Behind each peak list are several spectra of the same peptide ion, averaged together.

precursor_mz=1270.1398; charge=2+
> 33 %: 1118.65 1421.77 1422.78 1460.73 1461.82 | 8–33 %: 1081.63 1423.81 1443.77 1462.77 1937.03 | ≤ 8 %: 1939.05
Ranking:
1. [iTRAQ8plex]-QVANATNDVAGDGTTC[Carbamidomethyl]ATVLTR [60%]
Ions assigned: 1421.77 = y_14, 1937.03 = y_19, 1118.65 = b_8, 1460.73 = b_12, 1443.77 = b_12-NH3, 1422.78 = y_14 M+1, 1461.82 = b_12 M+1

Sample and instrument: Taxonomy: Arabidopsis thaliana. Fragmentation by CID. The fragment scans are low resolution (about ±0.5 m/z).